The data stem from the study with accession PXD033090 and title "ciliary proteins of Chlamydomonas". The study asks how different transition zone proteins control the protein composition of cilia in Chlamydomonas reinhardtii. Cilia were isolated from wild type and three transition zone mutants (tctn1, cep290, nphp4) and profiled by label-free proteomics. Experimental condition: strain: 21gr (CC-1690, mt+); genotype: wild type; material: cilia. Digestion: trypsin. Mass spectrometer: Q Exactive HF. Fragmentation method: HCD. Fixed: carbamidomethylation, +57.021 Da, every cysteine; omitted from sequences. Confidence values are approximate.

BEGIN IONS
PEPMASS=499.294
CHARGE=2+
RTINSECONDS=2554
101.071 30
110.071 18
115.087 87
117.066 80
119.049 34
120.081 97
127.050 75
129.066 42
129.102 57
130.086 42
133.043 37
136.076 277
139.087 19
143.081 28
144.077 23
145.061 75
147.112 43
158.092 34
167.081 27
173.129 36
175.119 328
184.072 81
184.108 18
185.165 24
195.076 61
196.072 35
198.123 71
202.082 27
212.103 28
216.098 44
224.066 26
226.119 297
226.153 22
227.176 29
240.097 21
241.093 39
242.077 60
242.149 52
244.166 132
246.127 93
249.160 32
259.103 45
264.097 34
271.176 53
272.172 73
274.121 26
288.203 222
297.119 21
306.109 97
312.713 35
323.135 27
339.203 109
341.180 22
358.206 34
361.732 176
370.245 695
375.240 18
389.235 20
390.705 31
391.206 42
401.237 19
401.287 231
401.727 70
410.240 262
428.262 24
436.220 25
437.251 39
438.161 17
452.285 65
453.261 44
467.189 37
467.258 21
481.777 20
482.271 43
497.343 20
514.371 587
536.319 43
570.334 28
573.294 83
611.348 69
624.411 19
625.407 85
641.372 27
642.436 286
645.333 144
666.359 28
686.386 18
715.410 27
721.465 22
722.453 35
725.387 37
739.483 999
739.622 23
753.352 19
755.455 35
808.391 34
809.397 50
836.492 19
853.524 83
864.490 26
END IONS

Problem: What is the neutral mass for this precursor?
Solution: Multiplying (m/z − 1.00728) by 2 gives a neutral mass of 996.573 Da.

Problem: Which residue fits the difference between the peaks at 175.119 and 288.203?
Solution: A difference of 113.084 is observed; it matches leucine or isoleucine (L/I), residue mass 113.084.

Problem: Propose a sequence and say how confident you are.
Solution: GSNPQLILR (prob. 99%)

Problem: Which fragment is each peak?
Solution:
imm. Q 101.071
a2+ 117.066
b2-H2O+ 127.050
b2+ 145.061
y1-NH3+ 158.092
y1+ 175.119
SN-H2O internal 184.072
NP-CO internal 184.108
PQ-CO internal 198.123
SN internal 202.082
NP internal 212.103
PQ internal 226.119
LI internal 227.176
b3-H2O+ 241.093
b3-NH3+ 242.077
QL internal 242.149
b3+ 259.103
y2-NH3+ 271.176
y2+ 288.203
PQL internal 339.203
y6-NH3++ 361.732
y6++ 370.245
y3+ 401.287
PQLI internal 452.285
b5-NH3+ 467.189
y4-NH3+ 497.343
y4+ 514.371
y5-NH3+ 625.407
y6-NH3+ 722.453
y6+ 739.483
y7-NH3+ 836.492
y7+ 853.524

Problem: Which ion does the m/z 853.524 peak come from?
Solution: The peak at m/z 853.524 is the ion y7+, which here means the last 7 residues (NPQLILR), charge 1+.

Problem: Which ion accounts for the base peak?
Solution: The identity of the m/z 739.483 peak is y6+: the last 6 residues (PQLILR), charge 1+.